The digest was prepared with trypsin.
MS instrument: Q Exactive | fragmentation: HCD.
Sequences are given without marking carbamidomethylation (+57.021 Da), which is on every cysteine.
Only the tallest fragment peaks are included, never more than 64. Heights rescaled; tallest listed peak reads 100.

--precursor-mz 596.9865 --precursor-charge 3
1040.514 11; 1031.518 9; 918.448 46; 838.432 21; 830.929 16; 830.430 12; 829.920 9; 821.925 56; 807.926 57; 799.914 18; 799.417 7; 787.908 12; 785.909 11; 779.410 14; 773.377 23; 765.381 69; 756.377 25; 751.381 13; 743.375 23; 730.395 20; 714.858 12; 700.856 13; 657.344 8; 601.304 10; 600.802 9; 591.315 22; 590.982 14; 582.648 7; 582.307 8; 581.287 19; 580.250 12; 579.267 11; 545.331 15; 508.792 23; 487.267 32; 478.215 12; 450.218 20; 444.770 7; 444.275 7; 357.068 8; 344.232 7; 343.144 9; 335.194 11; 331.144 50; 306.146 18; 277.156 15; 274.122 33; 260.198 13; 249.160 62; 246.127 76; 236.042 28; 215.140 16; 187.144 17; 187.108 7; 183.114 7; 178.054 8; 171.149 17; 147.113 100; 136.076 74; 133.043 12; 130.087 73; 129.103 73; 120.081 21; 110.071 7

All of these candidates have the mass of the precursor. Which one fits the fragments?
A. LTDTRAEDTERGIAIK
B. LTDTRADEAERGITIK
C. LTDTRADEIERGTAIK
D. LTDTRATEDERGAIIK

Result: B, LTDTRADEAERGITIK. Totals of matched b and y ions: 9 for A, 13 for B, 11 for C and 9 for D.

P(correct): 99%
Identified fragments: 147.113 is y1 +K, 260.198 is y2 +I, 344.232 is y6++, 444.275 is y8++ +AE, 508.792 is y9++ +E, 730.395 is y13++, 487.267 is y13+++, 787.908 is y14++ +D, 838.432 is y15++ +T, 215.140 is b2 +LT, 773.377 is b7, 714.858 is b13++, 765.381 is b14++ +T, 821.925 is b15++ +I, 129.103 is y1-H2O, 130.087 is y1-NH3, 779.410 is y14-NH3++, 829.920 is y15-NH3++, 756.377 is b14-H2O++, 187.144 is a2, 590.982 is prec-H2O+++, 591.315 is prec-NH3+++